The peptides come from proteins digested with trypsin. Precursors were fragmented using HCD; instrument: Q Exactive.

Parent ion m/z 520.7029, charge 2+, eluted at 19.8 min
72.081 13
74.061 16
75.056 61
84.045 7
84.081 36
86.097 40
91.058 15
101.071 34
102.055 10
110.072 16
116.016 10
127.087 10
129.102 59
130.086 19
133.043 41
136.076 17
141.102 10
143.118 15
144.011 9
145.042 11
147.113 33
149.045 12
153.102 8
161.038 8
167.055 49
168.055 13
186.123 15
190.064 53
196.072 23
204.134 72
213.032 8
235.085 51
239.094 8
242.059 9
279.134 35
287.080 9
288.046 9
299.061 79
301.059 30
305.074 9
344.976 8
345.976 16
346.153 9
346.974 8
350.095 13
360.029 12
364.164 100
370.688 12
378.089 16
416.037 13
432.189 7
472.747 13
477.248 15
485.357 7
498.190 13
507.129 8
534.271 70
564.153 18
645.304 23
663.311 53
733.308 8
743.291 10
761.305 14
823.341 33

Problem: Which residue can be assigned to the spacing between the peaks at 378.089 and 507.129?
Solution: Measured gap 129.040 versus residue mass 129.043: a match to glutamate (E).

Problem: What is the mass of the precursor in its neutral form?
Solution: Multiplying (m/z − 1.00728) by 2 gives a neutral mass of 1039.391 Da.

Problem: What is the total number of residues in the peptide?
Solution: The peptide is 8 residues long.

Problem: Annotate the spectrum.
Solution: 364.164 y3 | 204.134 y2 | 534.271 y5 | 129.102 y1-18 | 190.064 a1 | 663.311 y6 | 133.043 imm(C(cam)) | 86.097 imm(L/I) | 84.081 imm(K-17) | 147.113 y1 | 823.341 y7 | 645.304 y6-18 | 130.086 y1-17 | 564.153 b4 | 378.089 b2 | 477.248 y4 | 186.123 y2-18 | 350.095 a2 | 102.055 imm(E) | 346.153 y3-18 | 507.129 b3 | 84.045 imm(E-18)

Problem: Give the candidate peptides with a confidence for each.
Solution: (+57.02)-C(+57.02)C(+57.02)EGIC(+57.02)GK
Confidence: 0.90

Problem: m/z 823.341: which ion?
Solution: The ion y7 accounts for m/z 823.341: the last 7 residues (CEGICGK), charge 1+.

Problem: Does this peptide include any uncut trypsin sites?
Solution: Missed sites: 0.